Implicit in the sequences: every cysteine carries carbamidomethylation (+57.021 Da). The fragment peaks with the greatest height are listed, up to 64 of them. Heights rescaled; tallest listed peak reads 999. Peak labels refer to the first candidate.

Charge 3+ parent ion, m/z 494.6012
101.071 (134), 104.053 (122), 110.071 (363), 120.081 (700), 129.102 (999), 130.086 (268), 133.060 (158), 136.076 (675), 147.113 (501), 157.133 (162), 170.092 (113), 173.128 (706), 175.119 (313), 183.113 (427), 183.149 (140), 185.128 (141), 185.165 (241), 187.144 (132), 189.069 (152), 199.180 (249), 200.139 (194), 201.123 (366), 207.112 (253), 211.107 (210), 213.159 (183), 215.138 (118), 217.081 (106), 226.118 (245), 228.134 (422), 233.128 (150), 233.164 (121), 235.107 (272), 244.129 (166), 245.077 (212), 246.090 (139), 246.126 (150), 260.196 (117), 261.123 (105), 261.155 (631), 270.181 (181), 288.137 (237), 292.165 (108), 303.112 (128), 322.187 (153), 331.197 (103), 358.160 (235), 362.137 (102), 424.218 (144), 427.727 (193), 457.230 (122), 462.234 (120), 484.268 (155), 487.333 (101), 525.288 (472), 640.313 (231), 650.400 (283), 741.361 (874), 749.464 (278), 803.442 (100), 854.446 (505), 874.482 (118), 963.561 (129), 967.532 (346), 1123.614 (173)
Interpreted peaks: 741.361 y_6 | 854.446 y_7 | 525.288 y_4 | 228.134 b_2 | 110.071 Imm-H | 967.532 y_8 | 175.119 y_1 | 288.137 int(MGV) | 640.313 y_5 | 211.107 b_2-NH3 | 200.139 a_2 | 427.727 y_7++ | 270.181 int(GVL) | 1123.614 y_10 | 484.268 y_8++ | 303.112 int(NMG) | 104.053 Imm-M
Top hit: LNMGVLITDHNVR (confident, 99%)
Elemental formula: C63H108N20O19S
Monoisotopic mass: 1480.7820 Da
Mass error: -0.2 ppm
Bond coverage: 8 of 12
Order taken from the database: L1-N2, G4-V5, H10-V12

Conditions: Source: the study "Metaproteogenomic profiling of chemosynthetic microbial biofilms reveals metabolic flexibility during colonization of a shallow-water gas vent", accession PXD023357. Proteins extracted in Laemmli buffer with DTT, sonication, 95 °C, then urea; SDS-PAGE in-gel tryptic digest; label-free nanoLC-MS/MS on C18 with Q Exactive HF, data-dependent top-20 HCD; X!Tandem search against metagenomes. Conditions of this sample: organism: microbial mat metagenome (Epsilon- and Gammaproteobacteria); material: filamentous microbial biofilm; setting: shallow-water marine gas vent, about 3 m depth; extract: total protein, Laemmli buffer and urea, in-gel trypsin digest; method: label-free nanoLC-MS/MS, C18, Q Exactive HF, data-dependent acquisition. Digestion of the proteins employed trypsin.